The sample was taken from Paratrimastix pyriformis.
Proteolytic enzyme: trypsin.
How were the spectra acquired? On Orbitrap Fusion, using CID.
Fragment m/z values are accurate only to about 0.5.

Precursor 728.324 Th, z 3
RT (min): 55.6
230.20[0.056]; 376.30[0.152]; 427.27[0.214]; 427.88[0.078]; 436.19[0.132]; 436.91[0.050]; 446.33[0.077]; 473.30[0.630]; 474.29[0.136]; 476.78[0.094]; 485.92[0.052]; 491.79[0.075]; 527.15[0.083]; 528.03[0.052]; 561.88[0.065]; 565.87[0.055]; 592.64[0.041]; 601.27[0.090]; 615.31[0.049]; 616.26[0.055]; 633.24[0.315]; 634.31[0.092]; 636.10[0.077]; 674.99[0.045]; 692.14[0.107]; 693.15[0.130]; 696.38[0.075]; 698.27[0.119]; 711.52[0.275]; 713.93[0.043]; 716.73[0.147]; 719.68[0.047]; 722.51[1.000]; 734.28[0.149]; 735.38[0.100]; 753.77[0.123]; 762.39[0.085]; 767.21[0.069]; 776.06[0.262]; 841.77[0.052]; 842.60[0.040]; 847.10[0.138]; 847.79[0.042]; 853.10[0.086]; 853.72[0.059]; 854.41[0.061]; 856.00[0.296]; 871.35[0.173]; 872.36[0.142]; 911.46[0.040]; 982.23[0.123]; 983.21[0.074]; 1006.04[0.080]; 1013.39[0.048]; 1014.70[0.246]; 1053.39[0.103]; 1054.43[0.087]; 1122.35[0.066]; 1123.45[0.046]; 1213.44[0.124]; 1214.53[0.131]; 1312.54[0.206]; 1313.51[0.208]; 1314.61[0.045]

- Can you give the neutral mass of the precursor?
  Subtract 1.00728 from the m/z and multiply the result by 3: 2181.950 Da.

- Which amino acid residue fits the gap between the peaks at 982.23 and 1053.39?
  With a residue mass of 71.04, alanine (A) matches the gap of 71.16.

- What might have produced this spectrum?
  (+229.16)-DC(+57.02)MGC(+57.02)EAC(+57.02)VHTC(+57.02)PK(+229.16) - high

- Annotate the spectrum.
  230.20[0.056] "?"; 376.30[0.152] "y(1)"; 427.27[0.214] "b(5)^2+ or y(5)-H2O^2+"; 427.88[0.078] "?"; 436.19[0.132] "y(5)^2+"; 436.91[0.050] "?"; 446.33[0.077] "?"; 473.30[0.630] "y(2)"; 474.29[0.136] "y(2) isotope"; 476.78[0.094] "?"; 485.92[0.052] "?"; 491.79[0.075] "?"; 527.15[0.083] "b(7)^2+"; 528.03[0.052] "?"; 561.88[0.065] "?"; 565.87[0.055] "y(7)^2+"; 592.64[0.041] "?"; 601.27[0.090] "y(8)^2+"; 615.31[0.049] "y(3)-H2O"; 616.26[0.055] "y(3)-NH3"; 633.24[0.315] "y(3)"; 634.31[0.092] "y(3) isotope"; 636.10[0.077] "b(3)"; 674.99[0.045] "?"; 692.14[0.107] "?"; 693.15[0.130] "b(4)"; 696.38[0.075] "?"; 698.27[0.119] "?"; 711.52[0.275] "?"; 713.93[0.043] "?"; 716.73[0.147] "?"; 719.68[0.047] "?"; 722.51[1.000] "precursor-H2O^3+"; 734.28[0.149] "y(4)"; 735.38[0.100] "?"; 753.77[0.123] "?"; 762.39[0.085] "?"; 767.21[0.069] "?"; 776.06[0.262] "b(11)^2+"; 841.77[0.052] "?"; 842.60[0.040] "?"; 847.10[0.138] "?"; 847.79[0.042] "?"; 853.10[0.086] "b(5)"; 853.72[0.059] "?"; 854.41[0.061] "y(5)-NH3"; 856.00[0.296] "b(12)^2+"; 871.35[0.173] "y(5)"; 872.36[0.142] "?"; 911.46[0.040] "?"; 982.23[0.123] "b(6)"; 983.21[0.074] "b(6) isotope"; 1006.04[0.080] "?"; 1013.39[0.048] "?"; 1014.70[0.246] "?"; 1053.39[0.103] "b(7)"; 1054.43[0.087] "b(7) isotope"; 1122.35[0.066] "?"; 1123.45[0.046] "?"; 1213.44[0.124] "b(8)"; 1214.53[0.131] "?"; 1312.54[0.206] "b(9) or y(9)-H2O"; 1313.51[0.208] "y(9)-NH3"; 1314.61[0.045] "y(9)-NH3 isotope"

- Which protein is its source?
  Pyruvate:ferredoxin oxidoreductase (PAPYR_12211, A0ABQ8U3W5), residues 1462 to 1475.

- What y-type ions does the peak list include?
  y1, y2, y3, y4, y5, y7 and y8.

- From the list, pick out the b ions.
  b3, b4, b5, b6, b7, b8, b11 and b12.